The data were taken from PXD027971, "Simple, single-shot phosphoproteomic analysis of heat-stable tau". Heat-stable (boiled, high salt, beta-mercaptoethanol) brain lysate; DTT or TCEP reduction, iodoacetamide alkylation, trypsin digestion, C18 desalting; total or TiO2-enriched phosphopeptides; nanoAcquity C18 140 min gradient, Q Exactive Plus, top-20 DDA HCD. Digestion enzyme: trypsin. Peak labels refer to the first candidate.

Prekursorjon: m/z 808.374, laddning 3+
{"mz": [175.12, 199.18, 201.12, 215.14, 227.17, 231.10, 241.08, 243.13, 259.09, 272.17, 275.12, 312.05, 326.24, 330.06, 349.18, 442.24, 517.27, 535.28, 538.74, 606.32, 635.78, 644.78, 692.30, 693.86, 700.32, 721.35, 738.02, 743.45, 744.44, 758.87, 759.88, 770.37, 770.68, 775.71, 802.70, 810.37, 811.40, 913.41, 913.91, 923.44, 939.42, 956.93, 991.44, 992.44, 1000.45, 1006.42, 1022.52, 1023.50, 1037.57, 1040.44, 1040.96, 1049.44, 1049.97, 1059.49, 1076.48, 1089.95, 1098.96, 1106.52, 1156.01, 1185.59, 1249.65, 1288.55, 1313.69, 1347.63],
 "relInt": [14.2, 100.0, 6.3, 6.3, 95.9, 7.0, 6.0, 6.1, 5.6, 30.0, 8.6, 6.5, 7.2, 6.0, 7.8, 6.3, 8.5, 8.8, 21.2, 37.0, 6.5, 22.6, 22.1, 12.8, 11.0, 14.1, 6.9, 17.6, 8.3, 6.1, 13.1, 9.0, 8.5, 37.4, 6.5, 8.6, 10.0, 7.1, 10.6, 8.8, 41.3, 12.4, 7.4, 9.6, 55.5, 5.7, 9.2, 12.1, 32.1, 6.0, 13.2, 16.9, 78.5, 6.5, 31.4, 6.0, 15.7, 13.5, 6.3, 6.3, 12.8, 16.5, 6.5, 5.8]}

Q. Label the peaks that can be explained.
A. 175.12 y1 +R, 349.18 y3 +SS, 535.28 y5 +SV, 606.32 y6 +A, 721.35 y7 +D, 939.42 y9 +MS, 1076.48 y10 +H, 538.74 y10++, 1288.55 y12 +PD, 644.78 y12++, 1049.44 y19++, 1098.96 y20++ +V, 227.17 b2 +IL, 326.24 b3 +V, 743.45 b7, 1347.63 b12, 517.27 y5-H2O, 635.78 y12-H2O++, 913.41 y17-H3PO4++, 956.93 y18-H3PO4++, 1000.45 y19-H3PO4++, 1040.44 y19-H2O++, 1049.97 y20-H3PO4++, 1089.95 y20-H2O++, 1106.52 y21-H3PO4++, 1037.57 b10-H3PO4, 1249.65 b12-H3PO4, 693.86 b13-H3PO4++, 199.18 a2, 775.71 prec-H3PO4+++, 802.70 prec-NH3+++, 913.91 y17-H3PO4++ 13C

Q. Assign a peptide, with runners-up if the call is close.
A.
* ILVSSSRPQS[Phospho]PDHMSDASVSSR (confidence 95%)